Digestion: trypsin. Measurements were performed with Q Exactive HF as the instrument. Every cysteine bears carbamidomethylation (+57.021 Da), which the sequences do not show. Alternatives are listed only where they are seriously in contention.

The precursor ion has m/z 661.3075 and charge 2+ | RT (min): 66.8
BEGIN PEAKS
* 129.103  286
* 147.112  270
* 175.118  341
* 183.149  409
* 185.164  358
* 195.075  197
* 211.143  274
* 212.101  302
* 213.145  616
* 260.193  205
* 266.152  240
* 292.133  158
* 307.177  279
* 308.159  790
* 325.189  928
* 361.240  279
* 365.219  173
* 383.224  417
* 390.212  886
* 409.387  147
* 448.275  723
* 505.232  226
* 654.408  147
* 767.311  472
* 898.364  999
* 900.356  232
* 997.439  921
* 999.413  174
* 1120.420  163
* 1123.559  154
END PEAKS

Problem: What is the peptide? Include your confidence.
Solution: NPIVMMMDSGAR - very high, 99%

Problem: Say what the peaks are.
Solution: [(175.118, "y1"), (183.149, "internal-PI-CO"), (195.075, "b2-NH3"), (211.143, "internal-PI"), (212.101, "b2"), (307.177, "b3-H2O"), (308.159, "b3-NH3"), (325.189, "b3"), (390.212, "y4"), (505.232, "y5"), (767.311, "y7"), (898.364, "y8"), (997.439, "y9")]

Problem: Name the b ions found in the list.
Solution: b2 and b3.

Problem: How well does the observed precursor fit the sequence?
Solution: A theoretical m/z of 661.3067 puts the error at +1.2 ppm.

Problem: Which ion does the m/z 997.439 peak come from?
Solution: m/z 997.439 is identified as y9, representing the last 9 residues (VMMMDSGAR), charge 1+.

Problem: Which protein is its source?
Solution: DNA-directed RNA polymerase subunit beta' (rpoC, Q97NQ8), residues 724 to 735.